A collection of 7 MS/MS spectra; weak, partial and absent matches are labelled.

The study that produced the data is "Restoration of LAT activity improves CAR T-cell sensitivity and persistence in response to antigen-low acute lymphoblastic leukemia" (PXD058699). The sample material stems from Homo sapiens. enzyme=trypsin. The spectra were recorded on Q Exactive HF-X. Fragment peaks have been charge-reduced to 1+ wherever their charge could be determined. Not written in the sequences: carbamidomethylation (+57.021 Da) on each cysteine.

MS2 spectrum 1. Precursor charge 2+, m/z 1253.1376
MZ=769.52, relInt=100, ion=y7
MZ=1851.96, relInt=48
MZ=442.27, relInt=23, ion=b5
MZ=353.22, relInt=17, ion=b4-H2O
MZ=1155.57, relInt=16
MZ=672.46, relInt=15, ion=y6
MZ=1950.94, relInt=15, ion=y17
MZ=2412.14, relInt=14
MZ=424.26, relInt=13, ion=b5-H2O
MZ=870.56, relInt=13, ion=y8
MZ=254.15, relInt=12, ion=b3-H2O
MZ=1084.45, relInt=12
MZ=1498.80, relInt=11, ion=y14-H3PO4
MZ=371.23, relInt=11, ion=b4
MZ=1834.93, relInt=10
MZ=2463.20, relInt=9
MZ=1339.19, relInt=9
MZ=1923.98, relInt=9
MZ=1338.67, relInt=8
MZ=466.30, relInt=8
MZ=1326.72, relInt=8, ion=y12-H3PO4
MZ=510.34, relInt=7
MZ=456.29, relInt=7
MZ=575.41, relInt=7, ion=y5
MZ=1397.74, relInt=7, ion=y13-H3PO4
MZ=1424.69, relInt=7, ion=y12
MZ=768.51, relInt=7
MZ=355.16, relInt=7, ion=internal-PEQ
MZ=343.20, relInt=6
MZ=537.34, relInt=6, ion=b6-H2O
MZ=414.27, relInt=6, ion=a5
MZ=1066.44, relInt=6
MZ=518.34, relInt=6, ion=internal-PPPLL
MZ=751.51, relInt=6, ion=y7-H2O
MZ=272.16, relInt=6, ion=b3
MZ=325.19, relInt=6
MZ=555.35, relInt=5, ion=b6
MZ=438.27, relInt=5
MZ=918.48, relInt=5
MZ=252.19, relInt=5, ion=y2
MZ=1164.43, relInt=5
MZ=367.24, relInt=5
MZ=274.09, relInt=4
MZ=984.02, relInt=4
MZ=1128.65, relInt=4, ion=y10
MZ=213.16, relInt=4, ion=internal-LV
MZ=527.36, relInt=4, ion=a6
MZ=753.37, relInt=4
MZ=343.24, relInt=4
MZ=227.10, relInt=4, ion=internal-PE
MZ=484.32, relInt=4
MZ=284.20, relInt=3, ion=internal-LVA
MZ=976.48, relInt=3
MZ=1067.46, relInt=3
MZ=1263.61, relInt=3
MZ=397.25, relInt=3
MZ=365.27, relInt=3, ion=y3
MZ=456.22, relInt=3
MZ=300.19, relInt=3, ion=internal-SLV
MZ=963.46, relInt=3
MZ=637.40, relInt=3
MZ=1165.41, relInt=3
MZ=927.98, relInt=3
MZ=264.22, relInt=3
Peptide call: ASLVALPEQTAS[Phospho]EEETPPPLLTK[Label:2H(4)] [98%]

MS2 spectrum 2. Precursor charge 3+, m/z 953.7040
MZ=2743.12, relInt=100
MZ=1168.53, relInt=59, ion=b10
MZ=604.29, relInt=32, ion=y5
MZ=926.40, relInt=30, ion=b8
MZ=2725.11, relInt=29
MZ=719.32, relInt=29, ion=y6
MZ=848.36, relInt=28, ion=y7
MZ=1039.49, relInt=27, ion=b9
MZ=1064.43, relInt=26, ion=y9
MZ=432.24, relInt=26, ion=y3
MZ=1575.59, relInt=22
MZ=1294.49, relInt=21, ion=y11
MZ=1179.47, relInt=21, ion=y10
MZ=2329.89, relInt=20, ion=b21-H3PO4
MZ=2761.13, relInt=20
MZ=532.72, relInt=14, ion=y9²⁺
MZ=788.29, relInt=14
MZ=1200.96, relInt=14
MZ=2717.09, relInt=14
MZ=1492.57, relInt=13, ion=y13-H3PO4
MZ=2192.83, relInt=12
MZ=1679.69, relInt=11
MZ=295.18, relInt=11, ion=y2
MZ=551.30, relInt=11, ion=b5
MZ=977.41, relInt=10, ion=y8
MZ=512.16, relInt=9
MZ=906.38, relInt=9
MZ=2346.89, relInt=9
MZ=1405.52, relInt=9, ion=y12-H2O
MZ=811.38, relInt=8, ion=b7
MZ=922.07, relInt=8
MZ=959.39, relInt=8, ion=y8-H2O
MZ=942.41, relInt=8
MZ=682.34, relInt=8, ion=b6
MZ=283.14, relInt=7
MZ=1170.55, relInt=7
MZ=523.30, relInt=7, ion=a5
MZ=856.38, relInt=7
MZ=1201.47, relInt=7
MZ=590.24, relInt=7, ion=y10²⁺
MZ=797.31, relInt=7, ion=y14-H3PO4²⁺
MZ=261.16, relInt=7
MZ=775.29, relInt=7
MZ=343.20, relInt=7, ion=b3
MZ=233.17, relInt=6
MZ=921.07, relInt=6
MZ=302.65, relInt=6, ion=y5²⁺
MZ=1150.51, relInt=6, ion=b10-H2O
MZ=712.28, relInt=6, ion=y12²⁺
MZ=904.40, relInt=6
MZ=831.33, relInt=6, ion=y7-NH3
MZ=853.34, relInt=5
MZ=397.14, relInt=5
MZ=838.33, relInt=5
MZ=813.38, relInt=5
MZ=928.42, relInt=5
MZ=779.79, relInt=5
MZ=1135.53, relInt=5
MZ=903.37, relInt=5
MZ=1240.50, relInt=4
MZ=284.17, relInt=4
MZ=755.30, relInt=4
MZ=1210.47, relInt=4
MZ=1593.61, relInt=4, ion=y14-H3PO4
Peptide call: TLQAHMEDLETS[Phospho]EDDSEEDGDHNR[Label:13C(6)] [90%] / TLQAHMEDLET[Phospho]SEDDSEEDGDHNR[Label:13C(6)] [5%]

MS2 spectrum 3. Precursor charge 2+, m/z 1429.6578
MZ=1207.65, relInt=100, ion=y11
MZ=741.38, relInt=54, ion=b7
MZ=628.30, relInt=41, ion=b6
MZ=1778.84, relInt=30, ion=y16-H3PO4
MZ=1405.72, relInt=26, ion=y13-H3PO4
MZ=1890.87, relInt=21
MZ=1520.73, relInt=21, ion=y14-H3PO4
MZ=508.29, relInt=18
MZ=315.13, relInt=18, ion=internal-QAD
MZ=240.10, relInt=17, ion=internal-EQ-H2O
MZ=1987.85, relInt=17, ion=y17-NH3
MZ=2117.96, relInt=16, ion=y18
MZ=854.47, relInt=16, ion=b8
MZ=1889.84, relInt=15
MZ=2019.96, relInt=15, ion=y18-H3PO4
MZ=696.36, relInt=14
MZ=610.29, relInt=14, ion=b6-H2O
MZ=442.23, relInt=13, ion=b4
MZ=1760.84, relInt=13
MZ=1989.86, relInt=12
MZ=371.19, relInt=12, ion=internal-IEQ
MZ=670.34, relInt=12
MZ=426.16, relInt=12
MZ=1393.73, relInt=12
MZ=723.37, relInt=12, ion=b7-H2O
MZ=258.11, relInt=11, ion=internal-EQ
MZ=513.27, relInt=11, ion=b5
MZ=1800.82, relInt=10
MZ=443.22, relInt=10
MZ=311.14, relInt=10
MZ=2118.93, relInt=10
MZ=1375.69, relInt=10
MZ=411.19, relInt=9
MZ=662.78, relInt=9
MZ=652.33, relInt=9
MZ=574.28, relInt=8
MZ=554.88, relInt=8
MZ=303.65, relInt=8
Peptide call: AIEQADLLQEEDES[Phospho]PR[Label:13C(6)]SVLEEMGLA [90%]

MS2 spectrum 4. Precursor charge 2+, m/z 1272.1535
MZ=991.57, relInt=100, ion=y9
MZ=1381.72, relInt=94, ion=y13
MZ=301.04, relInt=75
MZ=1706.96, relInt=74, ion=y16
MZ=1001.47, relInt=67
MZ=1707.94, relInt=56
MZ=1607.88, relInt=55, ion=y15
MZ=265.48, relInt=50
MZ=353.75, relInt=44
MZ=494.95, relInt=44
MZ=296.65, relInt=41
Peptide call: LNS[Phospho]NTQVVLLSATMPSDVLEVTK[Label:2H(4)] [30%] / LNSNT[Phospho]QVVLLSATMPSDVLEVTK[Label:2H(4)] [30%] / none of these [40%]

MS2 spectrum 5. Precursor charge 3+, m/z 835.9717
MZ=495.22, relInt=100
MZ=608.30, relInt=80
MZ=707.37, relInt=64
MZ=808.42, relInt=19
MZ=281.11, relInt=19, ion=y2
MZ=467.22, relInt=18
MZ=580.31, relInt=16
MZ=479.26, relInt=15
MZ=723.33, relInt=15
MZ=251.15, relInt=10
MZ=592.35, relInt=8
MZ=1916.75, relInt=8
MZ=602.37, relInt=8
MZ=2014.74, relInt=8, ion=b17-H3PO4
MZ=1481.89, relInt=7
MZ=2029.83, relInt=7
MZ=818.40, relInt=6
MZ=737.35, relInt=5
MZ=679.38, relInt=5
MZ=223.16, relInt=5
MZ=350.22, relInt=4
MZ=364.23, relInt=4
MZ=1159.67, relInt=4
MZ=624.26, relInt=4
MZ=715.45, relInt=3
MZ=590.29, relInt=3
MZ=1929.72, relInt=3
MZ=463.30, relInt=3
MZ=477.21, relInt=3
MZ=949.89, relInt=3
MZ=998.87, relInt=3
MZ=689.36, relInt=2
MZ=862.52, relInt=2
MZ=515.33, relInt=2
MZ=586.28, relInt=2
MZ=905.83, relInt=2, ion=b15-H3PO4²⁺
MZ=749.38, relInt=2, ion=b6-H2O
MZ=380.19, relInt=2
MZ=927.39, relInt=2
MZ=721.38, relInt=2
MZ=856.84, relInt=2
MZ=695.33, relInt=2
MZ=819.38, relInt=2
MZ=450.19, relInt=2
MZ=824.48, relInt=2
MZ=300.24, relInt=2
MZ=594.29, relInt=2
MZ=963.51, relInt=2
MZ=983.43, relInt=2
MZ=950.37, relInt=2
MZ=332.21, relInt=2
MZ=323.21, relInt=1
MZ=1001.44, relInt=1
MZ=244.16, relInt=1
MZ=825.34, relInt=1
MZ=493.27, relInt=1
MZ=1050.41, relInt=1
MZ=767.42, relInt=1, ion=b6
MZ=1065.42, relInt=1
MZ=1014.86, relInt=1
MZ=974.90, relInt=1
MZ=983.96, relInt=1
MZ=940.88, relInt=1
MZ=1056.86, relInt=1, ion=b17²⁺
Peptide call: DEK[Label:2H(4)]K[Label:2H(4)]EES[Phospho]EES[Phospho]DDDM[Oxidation]GFGLFD [60%] / none of these [40%]

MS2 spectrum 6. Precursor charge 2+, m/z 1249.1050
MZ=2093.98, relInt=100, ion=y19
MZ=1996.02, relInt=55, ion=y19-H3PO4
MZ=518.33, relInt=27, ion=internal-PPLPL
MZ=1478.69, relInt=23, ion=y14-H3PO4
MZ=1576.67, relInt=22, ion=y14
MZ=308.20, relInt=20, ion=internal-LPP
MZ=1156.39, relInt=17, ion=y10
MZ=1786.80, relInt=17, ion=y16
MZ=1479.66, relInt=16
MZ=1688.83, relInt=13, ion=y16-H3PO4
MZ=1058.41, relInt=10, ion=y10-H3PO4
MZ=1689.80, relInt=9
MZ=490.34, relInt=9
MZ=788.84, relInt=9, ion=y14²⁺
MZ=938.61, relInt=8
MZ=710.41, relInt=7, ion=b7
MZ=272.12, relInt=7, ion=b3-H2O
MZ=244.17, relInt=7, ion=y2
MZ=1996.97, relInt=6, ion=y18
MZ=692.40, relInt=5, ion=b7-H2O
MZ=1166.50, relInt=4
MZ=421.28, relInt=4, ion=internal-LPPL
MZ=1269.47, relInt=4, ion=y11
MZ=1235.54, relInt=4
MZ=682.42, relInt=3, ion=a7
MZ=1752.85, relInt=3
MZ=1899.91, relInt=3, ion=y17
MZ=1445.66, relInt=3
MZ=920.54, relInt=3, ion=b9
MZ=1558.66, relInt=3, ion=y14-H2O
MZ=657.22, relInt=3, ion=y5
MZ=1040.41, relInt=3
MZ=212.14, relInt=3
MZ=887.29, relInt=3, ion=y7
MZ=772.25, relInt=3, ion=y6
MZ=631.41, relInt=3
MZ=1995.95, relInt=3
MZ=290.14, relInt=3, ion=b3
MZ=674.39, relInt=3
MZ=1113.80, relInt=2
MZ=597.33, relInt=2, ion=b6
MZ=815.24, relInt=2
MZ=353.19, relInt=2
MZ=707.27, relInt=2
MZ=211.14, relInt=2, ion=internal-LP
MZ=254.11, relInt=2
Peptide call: TSTLPPLPLPPLLPGDDDMDS[Phospho]PK at M+1 [99%]

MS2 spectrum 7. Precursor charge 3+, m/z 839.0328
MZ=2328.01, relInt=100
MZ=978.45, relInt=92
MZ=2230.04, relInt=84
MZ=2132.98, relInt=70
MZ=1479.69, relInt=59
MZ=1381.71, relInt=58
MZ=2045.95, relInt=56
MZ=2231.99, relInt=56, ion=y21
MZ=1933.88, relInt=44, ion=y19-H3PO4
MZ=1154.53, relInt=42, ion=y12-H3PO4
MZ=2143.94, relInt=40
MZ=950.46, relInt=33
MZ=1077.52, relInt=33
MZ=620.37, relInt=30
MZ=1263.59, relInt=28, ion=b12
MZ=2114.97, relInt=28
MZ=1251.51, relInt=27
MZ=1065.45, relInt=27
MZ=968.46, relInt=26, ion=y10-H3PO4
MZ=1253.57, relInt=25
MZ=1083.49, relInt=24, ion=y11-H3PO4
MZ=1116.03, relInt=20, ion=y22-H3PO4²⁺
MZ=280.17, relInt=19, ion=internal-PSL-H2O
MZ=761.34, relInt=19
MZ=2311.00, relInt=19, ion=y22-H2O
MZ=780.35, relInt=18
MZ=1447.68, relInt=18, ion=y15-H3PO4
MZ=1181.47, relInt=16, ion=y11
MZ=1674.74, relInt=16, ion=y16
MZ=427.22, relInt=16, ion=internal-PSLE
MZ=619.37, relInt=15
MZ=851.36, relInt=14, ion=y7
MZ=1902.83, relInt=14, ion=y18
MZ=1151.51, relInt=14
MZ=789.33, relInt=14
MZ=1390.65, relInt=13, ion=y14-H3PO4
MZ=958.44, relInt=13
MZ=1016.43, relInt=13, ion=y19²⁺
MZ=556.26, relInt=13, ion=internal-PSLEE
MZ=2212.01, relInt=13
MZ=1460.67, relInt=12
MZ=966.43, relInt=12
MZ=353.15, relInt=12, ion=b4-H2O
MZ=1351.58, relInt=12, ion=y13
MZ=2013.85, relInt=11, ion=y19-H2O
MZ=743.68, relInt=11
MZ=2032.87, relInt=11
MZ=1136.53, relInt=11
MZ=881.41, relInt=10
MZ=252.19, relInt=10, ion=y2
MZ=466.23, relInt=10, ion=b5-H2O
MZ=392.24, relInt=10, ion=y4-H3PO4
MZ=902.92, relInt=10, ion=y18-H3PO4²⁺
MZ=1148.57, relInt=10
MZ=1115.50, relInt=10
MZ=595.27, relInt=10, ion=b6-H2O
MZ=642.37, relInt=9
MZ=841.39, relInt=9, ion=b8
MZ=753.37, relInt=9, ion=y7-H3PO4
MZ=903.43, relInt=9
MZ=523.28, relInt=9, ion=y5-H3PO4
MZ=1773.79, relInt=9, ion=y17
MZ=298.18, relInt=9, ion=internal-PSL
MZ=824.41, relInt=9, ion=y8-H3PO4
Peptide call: DAPSLEEVEGHVADGSATEMGT[Phospho]TK[Label:2H(4)] [50%] / DAPSLEEVEGHVADGSAT[Phospho]EMGTTK[Label:2H(4)] [40%] / DAPSLEEVEGHVADGSATEMGTT[Phospho]K[Label:2H(4)] [10%]